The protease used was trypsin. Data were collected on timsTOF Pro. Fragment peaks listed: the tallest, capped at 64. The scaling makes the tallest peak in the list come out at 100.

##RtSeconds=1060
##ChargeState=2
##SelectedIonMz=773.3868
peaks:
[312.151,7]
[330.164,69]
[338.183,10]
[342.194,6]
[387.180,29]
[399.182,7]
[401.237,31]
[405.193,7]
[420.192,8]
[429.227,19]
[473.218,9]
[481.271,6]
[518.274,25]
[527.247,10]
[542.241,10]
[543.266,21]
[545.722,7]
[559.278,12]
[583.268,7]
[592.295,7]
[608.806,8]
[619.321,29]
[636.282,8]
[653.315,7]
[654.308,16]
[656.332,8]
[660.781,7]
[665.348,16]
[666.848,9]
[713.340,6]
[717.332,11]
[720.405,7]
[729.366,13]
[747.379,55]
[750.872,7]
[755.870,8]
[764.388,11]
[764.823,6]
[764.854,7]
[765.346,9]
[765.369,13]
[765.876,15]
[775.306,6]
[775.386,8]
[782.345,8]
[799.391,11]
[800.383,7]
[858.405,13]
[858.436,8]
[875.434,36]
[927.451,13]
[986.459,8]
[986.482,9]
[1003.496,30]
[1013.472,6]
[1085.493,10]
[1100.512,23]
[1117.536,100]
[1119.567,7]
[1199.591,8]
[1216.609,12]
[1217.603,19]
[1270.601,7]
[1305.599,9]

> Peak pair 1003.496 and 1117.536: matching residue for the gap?
A difference of 114.040 is observed; it matches asparagine (N), residue mass 114.043.

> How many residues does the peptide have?
13 residues in total.

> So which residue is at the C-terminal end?
K, that is, lysine.

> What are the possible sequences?
TDLVNQQQTLEEK (0.99)

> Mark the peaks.
312.151 is b3-H2O, 330.164 is b3, 387.180 is y3-H2O, 401.237 is a4, 405.193 is y3, 429.227 is b4, 473.218 is int. TLEE, 518.274 is y4, 543.266 is b5, 559.278 is y9++, 608.806 is y10++, 619.321 is y5, 653.315 is b6-H2O, 654.308 is b6-NH3, 656.332 is y11-H2O++, 665.348 is y11++, 729.366 is y6-H2O, 747.379 is y6, 764.388 is precursor-H2O++, 782.345 is b7-NH3, 799.391 is b7, 858.405 is y7-NH3, 875.434 is y7, 927.451 is b8, 986.482 is y8-NH3, 1003.496 is y8, 1100.512 is y9-NH3, 1117.536 is y9, 1199.591 is y10-NH3, 1216.609 is y10, 1270.601 is b11